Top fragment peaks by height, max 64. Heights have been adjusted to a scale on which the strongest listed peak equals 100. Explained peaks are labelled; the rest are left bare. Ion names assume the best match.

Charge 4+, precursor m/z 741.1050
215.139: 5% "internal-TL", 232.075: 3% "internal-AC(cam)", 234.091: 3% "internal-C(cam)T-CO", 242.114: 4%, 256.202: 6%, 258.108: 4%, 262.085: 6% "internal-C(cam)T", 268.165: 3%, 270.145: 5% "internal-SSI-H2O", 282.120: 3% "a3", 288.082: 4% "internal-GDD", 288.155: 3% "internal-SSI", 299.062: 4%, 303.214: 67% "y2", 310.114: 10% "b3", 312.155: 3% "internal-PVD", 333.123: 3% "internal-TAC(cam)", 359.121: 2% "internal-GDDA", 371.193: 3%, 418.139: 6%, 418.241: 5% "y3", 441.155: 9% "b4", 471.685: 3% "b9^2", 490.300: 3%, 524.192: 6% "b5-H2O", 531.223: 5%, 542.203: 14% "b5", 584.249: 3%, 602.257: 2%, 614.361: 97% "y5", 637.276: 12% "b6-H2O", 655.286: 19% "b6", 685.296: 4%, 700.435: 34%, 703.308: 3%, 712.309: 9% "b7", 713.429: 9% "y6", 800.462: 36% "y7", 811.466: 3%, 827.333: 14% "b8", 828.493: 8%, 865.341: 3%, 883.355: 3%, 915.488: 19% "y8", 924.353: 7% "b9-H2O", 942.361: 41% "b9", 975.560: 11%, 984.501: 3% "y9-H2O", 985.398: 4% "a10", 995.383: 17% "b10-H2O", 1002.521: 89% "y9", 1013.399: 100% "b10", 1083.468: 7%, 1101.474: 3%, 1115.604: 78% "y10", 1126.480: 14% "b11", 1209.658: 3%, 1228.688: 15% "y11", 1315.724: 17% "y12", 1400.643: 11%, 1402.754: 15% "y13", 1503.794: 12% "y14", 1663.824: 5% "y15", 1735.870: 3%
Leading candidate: N(deam)GHMTLGDDALTAC(cam)TSSIISDSVPVDKR
Assignment confidence: 98%
PTMs: deamidation on N1 and carbamidomethylation on C14

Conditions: The sample was sourced from Schistosoma mansoni. Recorded for this sample: material: esophageal fragment; time: adult, 45 days after mouse infection. The digest was prepared with trypsin.